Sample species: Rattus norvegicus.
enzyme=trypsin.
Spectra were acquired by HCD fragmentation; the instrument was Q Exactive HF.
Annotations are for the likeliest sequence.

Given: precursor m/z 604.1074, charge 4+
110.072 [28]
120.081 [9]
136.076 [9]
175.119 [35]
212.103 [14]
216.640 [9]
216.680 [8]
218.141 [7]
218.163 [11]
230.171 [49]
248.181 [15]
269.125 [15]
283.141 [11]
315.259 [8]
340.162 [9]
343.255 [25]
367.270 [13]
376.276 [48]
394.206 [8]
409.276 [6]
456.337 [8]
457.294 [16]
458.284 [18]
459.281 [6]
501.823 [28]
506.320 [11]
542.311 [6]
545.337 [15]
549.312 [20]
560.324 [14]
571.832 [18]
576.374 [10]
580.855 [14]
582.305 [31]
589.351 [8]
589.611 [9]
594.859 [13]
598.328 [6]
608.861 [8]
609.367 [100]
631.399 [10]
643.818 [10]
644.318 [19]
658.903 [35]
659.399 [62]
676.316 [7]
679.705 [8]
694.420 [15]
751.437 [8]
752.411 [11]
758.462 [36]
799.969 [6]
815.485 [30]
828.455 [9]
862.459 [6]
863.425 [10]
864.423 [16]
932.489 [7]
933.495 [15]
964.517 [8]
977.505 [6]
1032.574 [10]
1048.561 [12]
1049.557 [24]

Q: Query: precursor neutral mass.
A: The expression (m/z − 1.00728) × 4 evaluates to 2412.400 Da.

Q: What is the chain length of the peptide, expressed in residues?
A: 19 amino acid residues.

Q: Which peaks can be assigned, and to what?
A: 212.103: int(PN); 230.171: tag ion; 269.125: int(GPN); 283.141: int(PNA); 340.162: int(GPNA); 367.270: y2^2+; 376.276: y1; 501.823: y5^2+; 542.311: b4-18; 545.337: y6^2+; 560.324: b4; 580.855: y7^2+; 609.367: y8^2+; 631.399: a5; 658.903: y9^2+; 659.399: b5; 694.420: y10^2+; 751.437: y11^2+; 758.462: b6; 799.969: y12^2+; 815.485: b7

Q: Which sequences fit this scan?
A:
1) [+229.1629]-GVSSVVGPNAVGASPGDK[+229.1629]K[+229.1629]	high